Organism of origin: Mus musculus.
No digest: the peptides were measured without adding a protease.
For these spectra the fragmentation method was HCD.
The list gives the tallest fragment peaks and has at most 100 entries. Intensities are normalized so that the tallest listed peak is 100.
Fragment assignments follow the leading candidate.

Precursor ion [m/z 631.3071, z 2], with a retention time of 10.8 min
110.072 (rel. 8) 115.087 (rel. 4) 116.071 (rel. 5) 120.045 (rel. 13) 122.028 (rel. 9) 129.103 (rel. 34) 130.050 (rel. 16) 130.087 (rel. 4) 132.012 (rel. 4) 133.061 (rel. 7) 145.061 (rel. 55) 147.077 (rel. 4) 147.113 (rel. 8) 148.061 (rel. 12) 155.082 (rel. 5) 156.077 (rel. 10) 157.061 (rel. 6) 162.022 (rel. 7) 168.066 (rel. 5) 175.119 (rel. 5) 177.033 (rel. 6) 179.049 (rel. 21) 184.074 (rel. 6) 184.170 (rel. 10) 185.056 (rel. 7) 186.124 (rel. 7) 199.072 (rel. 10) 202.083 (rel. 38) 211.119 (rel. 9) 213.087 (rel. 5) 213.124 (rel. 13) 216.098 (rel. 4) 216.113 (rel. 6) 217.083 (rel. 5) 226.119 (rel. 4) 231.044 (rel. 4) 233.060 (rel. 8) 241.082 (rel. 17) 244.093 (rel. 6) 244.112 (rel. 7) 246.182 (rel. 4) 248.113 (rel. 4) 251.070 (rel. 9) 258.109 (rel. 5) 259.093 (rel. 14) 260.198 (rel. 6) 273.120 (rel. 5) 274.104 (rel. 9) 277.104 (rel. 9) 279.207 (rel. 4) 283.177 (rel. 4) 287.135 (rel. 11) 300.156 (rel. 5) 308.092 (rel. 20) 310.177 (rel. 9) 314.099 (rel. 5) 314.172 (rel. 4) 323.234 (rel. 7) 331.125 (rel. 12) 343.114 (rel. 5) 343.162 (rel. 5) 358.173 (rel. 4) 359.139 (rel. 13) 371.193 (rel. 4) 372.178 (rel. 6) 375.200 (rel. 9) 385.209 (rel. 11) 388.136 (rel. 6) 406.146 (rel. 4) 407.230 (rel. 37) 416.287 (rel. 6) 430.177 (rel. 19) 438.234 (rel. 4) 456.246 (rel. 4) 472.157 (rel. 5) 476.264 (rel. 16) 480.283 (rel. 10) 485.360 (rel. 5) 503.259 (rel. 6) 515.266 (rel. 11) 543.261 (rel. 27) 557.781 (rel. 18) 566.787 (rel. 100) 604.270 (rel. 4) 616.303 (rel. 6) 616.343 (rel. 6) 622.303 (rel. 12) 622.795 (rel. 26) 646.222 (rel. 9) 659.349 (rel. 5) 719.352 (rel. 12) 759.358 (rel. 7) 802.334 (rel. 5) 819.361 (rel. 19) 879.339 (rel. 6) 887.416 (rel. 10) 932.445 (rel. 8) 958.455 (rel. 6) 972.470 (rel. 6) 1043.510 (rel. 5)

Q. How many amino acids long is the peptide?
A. 11 residues in total.

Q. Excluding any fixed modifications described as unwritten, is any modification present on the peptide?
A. The answer is no.

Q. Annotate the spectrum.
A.
y1 148.061
y3 375.200
y4 503.259
y5 616.343
y6 719.352
y7++ 438.234
b2 202.083
b3 273.120
b5 543.261
b7 759.358
b8 887.416
b9 958.455
b10++ 557.781
y1-H2O 130.050
y2-NH3 287.135
y3-NH3 358.173
y8-NH3 972.470
y9-NH3 1043.510
b2-H2O 184.074
b2-NH3 185.056
a5 515.266
prec-H2O++ 622.303
prec-NH3++ 622.795

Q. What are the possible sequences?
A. SNANRCLQARE, 0.99